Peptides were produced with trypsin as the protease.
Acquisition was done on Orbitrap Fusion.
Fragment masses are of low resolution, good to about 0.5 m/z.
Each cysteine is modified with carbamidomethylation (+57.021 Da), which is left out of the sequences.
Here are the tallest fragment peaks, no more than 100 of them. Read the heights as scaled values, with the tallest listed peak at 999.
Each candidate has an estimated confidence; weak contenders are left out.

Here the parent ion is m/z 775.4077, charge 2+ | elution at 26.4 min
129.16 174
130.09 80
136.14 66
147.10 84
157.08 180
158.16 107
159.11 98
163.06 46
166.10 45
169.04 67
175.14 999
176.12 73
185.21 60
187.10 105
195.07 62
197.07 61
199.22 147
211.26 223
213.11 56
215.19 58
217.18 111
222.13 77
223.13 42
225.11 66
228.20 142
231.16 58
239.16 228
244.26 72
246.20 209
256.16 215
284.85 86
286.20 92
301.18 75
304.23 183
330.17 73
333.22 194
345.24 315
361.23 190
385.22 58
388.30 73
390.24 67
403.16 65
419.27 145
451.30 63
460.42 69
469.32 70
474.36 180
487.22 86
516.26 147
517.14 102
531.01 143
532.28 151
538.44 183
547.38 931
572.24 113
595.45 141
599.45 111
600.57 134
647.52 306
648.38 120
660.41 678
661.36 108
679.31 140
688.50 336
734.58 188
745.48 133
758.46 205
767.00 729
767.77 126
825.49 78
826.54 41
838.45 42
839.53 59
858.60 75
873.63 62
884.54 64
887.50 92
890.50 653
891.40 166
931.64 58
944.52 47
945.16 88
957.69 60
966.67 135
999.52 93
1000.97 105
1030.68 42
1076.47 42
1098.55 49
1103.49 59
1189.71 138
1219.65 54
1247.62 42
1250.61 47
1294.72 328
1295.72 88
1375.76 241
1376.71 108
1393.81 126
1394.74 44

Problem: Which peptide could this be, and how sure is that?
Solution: RVPVVSHDGLEADR
Conf.: very high, 99%

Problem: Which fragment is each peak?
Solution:
* 129.16 = a1
* 157.08 = y1-H2O
* 175.14 = y1
* 228.20 = a2
* 239.16 = b2-NH3
* 256.16 = b2
* 361.23 = y3
* 474.36 = b9++
* 531.01 = b10++
* 595.45 = b11++
* 599.45 = y11++
* 660.41 = y6
* 661.36 = y6 iso1
* 688.50 = b13++ or y13-H2O++
* 758.46 = b7-NH3
* 873.63 = b8-NH3
* 890.50 = b8
* 891.40 = b8 iso1
* 999.52 = y9
* 1098.55 = y10
* 1189.71 = b11
* 1294.72 = y12
* 1295.72 = y12 iso1
* 1375.76 = b13
* 1393.81 = y13
* 1394.74 = y13 iso1